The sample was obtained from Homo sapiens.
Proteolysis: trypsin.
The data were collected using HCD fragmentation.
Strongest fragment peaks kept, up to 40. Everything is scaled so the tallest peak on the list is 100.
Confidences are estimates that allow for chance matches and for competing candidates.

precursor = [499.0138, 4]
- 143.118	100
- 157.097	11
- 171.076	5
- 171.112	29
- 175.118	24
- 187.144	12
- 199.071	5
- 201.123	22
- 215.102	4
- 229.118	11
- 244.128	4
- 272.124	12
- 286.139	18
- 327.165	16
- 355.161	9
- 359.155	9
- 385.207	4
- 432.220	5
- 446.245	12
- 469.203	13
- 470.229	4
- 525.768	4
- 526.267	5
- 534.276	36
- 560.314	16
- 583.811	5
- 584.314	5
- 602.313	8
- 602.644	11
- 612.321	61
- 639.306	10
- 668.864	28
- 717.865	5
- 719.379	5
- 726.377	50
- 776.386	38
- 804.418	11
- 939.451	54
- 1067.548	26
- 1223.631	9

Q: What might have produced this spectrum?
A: GLQSGVDIGVKYSEKQER, near certain

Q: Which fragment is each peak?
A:
143.118 → a2
612.321 → y10^2
939.451 → y7
726.377 → y12^2
776.386 → y6
534.276 → y8^2
171.112 → b2
668.864 → y11^2
1067.548 → y8
175.118 → y1
201.123 → int DI-28
286.139 → int DIG
560.314 → y4
272.124 → int GVD
446.245 → y11^3
157.097 → int GV
229.118 → int DI
804.418 → y14^2
639.306 → b7-18
1223.631 → y10
359.155 → int SGVD
432.220 → y3
584.314 → y9^2 13C
717.865 → y12-17^2
526.267 → y8-17^2 13C
583.811 → y9^2
470.229 → y7^2
215.102 → int VD
525.768 → y8-17^2
385.207 → int GVDI
244.128 → int SGV

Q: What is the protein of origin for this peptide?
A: Calponin-2 (CNN2, Q99439), residues 135 to 152.

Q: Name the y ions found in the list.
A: y1, y3, y4, y6, y7, y8, y9, y10, y11, y12 and y14.